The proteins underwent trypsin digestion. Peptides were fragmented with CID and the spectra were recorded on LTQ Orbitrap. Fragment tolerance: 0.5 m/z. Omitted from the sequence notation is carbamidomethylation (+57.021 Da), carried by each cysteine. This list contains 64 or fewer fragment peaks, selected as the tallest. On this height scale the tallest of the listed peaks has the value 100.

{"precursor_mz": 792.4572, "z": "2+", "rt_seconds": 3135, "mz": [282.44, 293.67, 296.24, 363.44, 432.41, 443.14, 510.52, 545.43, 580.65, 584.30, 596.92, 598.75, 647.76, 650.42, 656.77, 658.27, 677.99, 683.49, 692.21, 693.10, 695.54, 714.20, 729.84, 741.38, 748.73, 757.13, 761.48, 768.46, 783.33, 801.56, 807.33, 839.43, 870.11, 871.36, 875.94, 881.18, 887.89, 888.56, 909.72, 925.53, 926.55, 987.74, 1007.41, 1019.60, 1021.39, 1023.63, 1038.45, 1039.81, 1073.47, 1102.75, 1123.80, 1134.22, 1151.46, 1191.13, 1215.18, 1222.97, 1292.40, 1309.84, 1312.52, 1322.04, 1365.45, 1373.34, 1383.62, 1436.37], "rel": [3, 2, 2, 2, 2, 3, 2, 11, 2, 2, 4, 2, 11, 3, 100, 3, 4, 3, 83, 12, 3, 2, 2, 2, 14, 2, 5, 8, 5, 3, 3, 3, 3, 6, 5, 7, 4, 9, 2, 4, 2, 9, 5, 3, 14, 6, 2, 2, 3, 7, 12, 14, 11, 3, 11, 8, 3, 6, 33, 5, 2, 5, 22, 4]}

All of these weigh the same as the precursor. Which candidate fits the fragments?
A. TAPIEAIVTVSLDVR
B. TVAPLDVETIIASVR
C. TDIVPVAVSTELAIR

Option B. Compare the matched b and y ions: 2 for A, 13 for B and 1 for C.

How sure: secure
Marked peaks: y4 (432.41); y5 (545.43); y12++ (656.77); y13++ (692.21); b8-H2O (807.33); y8 (888.56); y9 (987.74); y10 (1102.75); y12 (1312.52); y13 (1383.62)